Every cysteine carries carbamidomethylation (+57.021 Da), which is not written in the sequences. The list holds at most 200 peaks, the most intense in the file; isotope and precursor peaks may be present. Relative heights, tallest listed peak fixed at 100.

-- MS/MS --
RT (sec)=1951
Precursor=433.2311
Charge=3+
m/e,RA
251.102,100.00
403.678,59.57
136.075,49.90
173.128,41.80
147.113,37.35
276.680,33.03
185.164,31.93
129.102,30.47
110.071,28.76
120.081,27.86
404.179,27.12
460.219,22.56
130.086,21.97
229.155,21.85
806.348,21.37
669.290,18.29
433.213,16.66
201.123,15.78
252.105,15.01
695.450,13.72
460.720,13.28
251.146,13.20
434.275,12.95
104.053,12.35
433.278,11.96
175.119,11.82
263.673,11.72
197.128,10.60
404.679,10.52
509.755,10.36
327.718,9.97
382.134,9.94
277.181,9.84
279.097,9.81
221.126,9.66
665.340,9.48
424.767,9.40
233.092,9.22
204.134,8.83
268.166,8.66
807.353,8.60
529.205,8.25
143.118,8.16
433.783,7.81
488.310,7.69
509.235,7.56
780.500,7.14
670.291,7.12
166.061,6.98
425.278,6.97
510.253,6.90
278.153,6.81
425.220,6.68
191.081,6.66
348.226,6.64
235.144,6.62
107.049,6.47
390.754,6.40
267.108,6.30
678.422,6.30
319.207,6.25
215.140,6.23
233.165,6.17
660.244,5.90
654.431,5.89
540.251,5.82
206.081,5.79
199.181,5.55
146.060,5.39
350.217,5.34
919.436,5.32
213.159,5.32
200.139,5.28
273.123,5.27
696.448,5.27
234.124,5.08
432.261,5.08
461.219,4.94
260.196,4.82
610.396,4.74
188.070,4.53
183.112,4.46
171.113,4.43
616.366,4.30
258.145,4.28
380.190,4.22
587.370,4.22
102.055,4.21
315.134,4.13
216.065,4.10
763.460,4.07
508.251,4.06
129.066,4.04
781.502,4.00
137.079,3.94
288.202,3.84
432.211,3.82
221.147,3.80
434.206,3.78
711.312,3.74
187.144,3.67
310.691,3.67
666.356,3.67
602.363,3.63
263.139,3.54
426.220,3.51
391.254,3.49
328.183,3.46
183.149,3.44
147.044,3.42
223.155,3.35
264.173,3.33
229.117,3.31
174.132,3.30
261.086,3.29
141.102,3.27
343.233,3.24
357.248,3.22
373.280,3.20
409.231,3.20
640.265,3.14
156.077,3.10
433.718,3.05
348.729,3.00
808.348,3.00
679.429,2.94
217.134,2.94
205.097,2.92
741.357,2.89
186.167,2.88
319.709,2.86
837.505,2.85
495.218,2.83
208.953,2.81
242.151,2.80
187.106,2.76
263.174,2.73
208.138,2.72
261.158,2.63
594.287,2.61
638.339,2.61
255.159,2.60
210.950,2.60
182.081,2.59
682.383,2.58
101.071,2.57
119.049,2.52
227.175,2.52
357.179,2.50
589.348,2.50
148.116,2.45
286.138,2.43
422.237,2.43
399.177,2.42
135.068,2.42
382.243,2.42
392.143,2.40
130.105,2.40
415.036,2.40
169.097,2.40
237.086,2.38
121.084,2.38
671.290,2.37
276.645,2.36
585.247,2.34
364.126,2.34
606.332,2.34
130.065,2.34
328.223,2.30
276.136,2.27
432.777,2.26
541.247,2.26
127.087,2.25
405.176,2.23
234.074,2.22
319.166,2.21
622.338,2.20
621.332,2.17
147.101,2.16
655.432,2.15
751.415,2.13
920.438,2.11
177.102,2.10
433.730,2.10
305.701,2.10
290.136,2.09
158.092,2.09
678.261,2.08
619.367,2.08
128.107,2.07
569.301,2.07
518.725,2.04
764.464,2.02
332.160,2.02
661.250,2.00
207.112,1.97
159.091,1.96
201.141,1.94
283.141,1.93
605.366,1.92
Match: IHEEMAVDLIK
Estimated probability: 90%
Molecular formula: C57H96N14O18S
Calculated monoisotopic mass: 1296.6748 Da
Precursor mass error: -2.5 ppm
Backbone bonds with an ion: 9 of 10
Source protein: 24-methylenesterol C-methyltransferase 3 (SMT3, Q94JS4)
Position in protein: 110-120
Taxon: Arabidopsis thaliana
Marked peaks:
mz,ion
102.055,immonium E
104.053,immonium M
110.071,immonium H
129.102,y1-H2O
130.086,y1-NH3
130.105,y1-H2O iso1
147.113,y1
148.116,y1 iso1
187.144,y3++
223.155,a2
251.146,b2
260.196,y2
373.280,y3
380.190,b3
488.310,y4
509.235,b4
587.370,y5
640.265,b5
711.312,b6

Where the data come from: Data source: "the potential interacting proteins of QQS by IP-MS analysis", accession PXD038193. The sample material stems from Arabidopsis thaliana. Conditions of this sample: material: anthers; time: flower stage 12-15; genotype: QQS overexpression (35S:QQS-GFP); extract: anti-GFP immunoprecipitation. Protease for the digest: trypsin. Setup: LTQ, HCD.